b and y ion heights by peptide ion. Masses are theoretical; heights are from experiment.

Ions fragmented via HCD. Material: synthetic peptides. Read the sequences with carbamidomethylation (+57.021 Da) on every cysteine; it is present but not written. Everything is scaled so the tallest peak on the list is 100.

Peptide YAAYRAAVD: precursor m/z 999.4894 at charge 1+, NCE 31
235.108 (23) "b2"
306.145 (31) "b3"
531.289 (6) "y5"
625.309 (51) "b5"
696.346 (11) "b6"
767.383 (22) "b7"
866.452 (100) "b8"

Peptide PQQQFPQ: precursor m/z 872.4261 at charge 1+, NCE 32
147.076 (6) "y1"
226.119 (78) "b2"
244.129 (77) "y2"
354.177 (100) "b3"
391.198 (22) "y3"
482.236 (100) "b4"
629.304 (80) "b5"

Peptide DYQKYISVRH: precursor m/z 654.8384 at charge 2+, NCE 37
156.077 (90) "y1"
279.098 (31) "b2"
312.178 (10) "y2"
407.156 (12) "b3"
411.246 (7) "y3"
451.764 (8) "y7²⁺"
498.278 (47) "y4"
515.793 (2) "y8²⁺"
535.251 (2) "b4"
597.325 (3) "y9²⁺"
611.362 (56) "y5"
698.314 (10) "b5"
774.426 (100) "y6"
811.398 (2) "b6"
902.521 (48) "y7"
1030.579 (13) "y8"
1153.600 (2) "b9"

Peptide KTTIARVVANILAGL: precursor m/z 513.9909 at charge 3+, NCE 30
132.102 (49) "y1"
189.123 (72) "y2"
230.150 (1) "b2"
260.160 (17) "y3"
373.245 (2) "y4"
470.801 (4) "b9²⁺"
527.822 (66) "b10²⁺"
548.846 (1) "y11²⁺"
584.364 (100) "b11²⁺"
640.906 (22) "b12²⁺"
676.425 (9) "b13²⁺"
704.935 (4) "b14²⁺"
770.488 (1) "b7"
869.557 (2) "b8"
940.594 (2) "b9"
1054.637 (8) "b10"
1167.721 (6) "b11"

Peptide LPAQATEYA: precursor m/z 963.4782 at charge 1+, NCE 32
211.144 (46) "b2"
282.181 (49) "b3"
410.240 (100) "b4"
481.277 (60) "b5"
582.325 (51) "b6"
711.367 (74) "b7"

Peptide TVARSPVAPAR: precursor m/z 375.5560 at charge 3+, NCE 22
172.108 (5) "y3²⁺"
175.119 (2) "y1"
201.123 (8) "b2"
207.627 (2) "y4²⁺"
306.677 (5) "b6²⁺"
343.209 (16) "y3"
356.211 (2) "b7²⁺"
414.246 (15) "y4"
427.254 (1) "y8²⁺"
462.772 (100) "y9²⁺"
512.307 (11) "y10²⁺"
513.314 (3) "y5"
515.294 (2) "b5"
711.415 (3) "b7"

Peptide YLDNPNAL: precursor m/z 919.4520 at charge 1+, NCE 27
277.155 (6) "b2"
317.182 (2) "y3"
392.182 (5) "b3"
414.235 (100) "y4"
506.225 (20) "b4"
528.278 (13) "y5"
603.277 (7) "b5"
643.305 (4) "y6"
717.320 (11) "b6"
756.389 (1) "y7"
788.357 (37) "b7"

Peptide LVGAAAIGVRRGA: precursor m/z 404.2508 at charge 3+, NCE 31
147.076 (1) "y2"
213.160 (4) "b2"
303.178 (1) "y3"
400.248 (3) "y8²⁺"
435.767 (6) "y9²⁺"
459.279 (2) "y4"
471.286 (4) "y10²⁺"
499.796 (100) "y11²⁺"
549.331 (18) "y12²⁺"
615.369 (2) "y6"

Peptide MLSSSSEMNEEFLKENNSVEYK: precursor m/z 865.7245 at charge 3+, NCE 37
147.113 (57) "y1"
245.132 (71) "b2"
310.176 (100) "y2"
332.164 (23) "b3"
439.219 (39) "y3"
538.287 (10) "y4"
555.775 (7) "y9²⁺"
625.319 (18) "y5"
739.362 (17) "y6"
853.405 (31) "y7"
982.448 (38) "y8"
1110.543 (36) "y9"
1223.627 (30) "y10"
1370.695 (17) "y11"
1499.738 (15) "y12"